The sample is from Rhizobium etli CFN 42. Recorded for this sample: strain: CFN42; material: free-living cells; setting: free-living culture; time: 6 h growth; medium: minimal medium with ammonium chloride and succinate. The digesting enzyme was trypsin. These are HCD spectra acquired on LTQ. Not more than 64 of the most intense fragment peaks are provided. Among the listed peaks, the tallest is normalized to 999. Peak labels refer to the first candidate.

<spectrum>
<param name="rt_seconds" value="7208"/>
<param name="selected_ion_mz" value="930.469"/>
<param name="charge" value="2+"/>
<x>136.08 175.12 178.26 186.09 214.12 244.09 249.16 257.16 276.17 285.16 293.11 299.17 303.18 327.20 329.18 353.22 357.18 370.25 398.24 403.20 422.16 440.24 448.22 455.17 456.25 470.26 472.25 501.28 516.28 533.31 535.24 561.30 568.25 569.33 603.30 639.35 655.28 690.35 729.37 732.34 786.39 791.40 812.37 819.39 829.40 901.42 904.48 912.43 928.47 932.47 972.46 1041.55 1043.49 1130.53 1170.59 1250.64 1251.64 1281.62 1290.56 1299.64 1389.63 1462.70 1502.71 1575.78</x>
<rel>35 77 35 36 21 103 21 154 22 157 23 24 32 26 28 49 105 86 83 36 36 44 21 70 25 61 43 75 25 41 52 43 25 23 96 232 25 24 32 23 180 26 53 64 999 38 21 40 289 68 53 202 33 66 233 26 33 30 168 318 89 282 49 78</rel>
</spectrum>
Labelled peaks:
175.12 → y1
303.18 → y2
440.24 → y3
603.30 → y4
732.34 → y5
829.40 → y6
928.47 → y7
1041.55 → y8
1170.59 → y9
1299.64 → y10
1462.70 → y11
1575.78 → y12
186.09 → b3
285.16 → b4
398.24 → b5
561.30 → b6
690.35 → b7
819.39 → b8
932.47 → b9
812.37 → y6-NH3
1281.62 → y10-H2O
257.16 → a4
370.25 → a5
533.31 → a6
791.40 → a8
904.48 → a9
214.12 → internal-GGV
293.11 → internal-YE
327.20 → internal-GGVL
422.16 → internal-YEE
535.24 → internal-LYEE
655.28 → internal-PEYHQ
136.08 → Y immonium
Candidates: {"AGGVLYEELVPEYHQR": "near certain, 99%"}
Modified residues: none | Theoretical neutral mass: 1858.9214 Da | Protein match: Exopolysaccharide production protein (pssA2, Q2K4Z5) | Protein positions: 122-137 | Species: Rhizobium etli | Observed mass: 1858.923 Da | Residues the ladder does not order: A1-G3